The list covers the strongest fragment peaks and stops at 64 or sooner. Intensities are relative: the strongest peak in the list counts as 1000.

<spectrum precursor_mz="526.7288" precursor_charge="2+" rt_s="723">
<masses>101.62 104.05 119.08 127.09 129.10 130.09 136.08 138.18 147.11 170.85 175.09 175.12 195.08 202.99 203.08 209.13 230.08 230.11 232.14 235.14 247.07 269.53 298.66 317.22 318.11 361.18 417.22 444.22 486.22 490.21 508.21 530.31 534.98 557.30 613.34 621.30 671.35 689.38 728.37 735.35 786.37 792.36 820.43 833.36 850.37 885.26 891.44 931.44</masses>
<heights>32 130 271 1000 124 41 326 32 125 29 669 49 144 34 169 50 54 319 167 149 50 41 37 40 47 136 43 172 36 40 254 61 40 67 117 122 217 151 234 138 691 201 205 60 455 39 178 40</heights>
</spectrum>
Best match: AMDNLM(ox)EGR
Confidence: confident, 99%
Other contenders: none found
Modified residues: oxidation on M6; Formula: C40H69N13O16S2; Monoisotopic mass: 1051.4427 Da; Explained intensity: 45%; Cleavages seen: 7 of 8; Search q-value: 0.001; Protein: ABC-type transport system, multidrug-family ATP-binding/permease (CD630_22100, Q185Z8); Protein positions: 546-554; Species: Clostridioides difficile; Observed mass: 1051.443 Da
Ion assignments:
  786.37 y7-CH4SO
  175.09 a2
  850.37 y7
  508.21 y4
  671.35 y6-CH4SO
  444.22 y4-CH4SO
  203.08 b2
  232.14 y2
  735.35 y6
  361.18 y3
  104.05 Imm-M
  621.30 y5
  557.30 y5-CH4SO
  175.12 y1
  318.11 b3
  490.21 y4-H2O

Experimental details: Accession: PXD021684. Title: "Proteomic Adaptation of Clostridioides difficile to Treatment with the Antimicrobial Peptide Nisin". Derived from Clostridioides difficile 630. Proteolysis was carried out with trypsin. Fragmentation mode: HCD.